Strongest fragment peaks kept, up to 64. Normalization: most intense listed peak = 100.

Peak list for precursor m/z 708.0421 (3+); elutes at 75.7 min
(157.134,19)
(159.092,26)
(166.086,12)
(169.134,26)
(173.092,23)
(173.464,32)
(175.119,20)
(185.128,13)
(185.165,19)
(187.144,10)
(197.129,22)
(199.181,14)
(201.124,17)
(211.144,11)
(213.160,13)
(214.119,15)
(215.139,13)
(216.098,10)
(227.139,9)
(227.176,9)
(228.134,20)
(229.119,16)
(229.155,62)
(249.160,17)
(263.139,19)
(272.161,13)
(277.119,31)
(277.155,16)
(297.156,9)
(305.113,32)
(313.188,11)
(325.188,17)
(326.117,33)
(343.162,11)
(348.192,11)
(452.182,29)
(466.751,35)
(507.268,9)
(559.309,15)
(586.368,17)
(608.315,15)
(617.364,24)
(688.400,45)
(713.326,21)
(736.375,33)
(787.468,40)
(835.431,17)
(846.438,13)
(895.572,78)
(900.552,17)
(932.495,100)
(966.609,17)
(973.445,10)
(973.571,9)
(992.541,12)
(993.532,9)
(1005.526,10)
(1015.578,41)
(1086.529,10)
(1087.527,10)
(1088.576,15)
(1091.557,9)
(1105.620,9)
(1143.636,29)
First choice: ALFTAIMNTAGVPVQTFANR
Est. probability: 99%
Modifications: none; Molecular formula: C95H152N26O27S; Calculated monoisotopic mass: 2121.1041 Da; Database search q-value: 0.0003
Peak assignments: 157.13 is a2; 175.12 is y1; 185.13 is b2; 228.13 is AGV internal; 325.19 is PVQ internal; 466.75 is y8^2; 507.27 is y4; 608.32 is y5; 617.36 is b6; 736.38 is y6; 932.50 is y8; 1088.58 is y10; 1091.56 is b11

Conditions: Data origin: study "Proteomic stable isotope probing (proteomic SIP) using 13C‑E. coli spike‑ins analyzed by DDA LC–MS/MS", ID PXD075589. Benchmarking of proteomic stable isotope probing: peptides from E. coli grown with defined 13C enrichment (2%, 5%, 50%) were spiked into mouse fecal microbiome peptides at 10:1 or 100:1 ratios, in triplicate. The aim was to assess detection and atom% quantification of labeled peptides in a complex community background. Sample conditions: organism: mouse gut microbiome with Escherichia coli spike-in; material: feces peptides spiked with E. coli peptides; treatment: 13C-labeled E. coli peptide spike-in; dose: 2 atom% 13C. enzyme=trypsin. Run on Orbitrap Fusion, fragmented with HCD.